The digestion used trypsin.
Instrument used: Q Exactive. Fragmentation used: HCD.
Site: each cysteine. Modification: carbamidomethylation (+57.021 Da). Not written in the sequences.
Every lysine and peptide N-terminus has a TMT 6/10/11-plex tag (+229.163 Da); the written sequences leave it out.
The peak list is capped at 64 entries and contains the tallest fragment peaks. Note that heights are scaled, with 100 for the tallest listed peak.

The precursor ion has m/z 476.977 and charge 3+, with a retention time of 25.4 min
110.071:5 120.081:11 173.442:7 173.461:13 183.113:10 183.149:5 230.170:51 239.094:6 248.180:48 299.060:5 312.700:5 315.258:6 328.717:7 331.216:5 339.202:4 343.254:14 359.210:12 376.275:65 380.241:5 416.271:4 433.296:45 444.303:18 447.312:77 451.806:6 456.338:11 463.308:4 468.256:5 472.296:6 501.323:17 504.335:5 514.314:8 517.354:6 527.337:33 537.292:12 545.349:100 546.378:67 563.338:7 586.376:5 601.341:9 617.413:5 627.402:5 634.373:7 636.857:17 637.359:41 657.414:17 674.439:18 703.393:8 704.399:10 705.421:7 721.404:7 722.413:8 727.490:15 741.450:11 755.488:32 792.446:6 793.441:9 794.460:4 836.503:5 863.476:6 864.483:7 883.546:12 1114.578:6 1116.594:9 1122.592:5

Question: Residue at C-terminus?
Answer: K = lysine.

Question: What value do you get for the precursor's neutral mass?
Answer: Computed: 1427.909 Da. Method: (m/z − 1.00728) × 3.

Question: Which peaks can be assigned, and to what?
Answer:
intact tag: 230.17
a1: 315.26
int PLQ: 339.20
b1: 343.25
y1: 376.28
b2: 444.30
y2: 447.31
a3: 517.35
b3-H2O: 527.34
b3: 545.35
y3: 546.38
y4-NH3: 657.41
y4: 674.44
a5: 727.49
b5: 755.49
b6: 883.55

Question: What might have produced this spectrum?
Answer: LTTPLQVAK (0.99)

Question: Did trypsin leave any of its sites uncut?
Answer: None.

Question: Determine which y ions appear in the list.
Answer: y1, y2, y3 and y4.

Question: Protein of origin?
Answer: Fatty acid amide hydrolase (FAAH, Q7XJJ7), residues 142 to 150; the same sequence is also encoded elsewhere (other genes: 3).